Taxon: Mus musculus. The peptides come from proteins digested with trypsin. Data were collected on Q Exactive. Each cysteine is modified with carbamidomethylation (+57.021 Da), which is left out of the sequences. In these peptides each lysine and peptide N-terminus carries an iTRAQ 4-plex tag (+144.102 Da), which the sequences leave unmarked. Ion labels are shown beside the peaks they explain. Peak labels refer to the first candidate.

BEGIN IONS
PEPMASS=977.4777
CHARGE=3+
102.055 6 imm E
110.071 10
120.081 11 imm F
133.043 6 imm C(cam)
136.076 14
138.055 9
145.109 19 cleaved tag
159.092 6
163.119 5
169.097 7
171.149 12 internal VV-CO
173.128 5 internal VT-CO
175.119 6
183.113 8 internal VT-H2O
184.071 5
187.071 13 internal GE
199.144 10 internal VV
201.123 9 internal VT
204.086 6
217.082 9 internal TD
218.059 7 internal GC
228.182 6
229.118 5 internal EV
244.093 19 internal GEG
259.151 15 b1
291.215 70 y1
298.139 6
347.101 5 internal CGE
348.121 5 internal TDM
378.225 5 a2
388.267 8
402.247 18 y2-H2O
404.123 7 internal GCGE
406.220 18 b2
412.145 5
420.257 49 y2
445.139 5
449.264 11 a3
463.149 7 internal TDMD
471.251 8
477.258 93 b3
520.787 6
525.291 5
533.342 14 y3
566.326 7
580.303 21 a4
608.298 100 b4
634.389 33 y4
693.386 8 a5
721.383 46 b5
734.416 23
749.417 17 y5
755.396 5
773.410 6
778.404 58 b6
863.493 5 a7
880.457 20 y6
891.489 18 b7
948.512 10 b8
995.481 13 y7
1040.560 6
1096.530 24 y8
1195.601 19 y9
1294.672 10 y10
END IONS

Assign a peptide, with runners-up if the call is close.
  NFAMIGLGCGEGGEVVVTDMDTIEK (0.99)

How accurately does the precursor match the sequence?
m/z (calc) = 977.4778; error = -0.1 ppm.

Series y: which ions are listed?
y1, y2, y3, y4, y5, y6, y7, y8, y9 and y10.

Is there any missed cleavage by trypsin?
None present.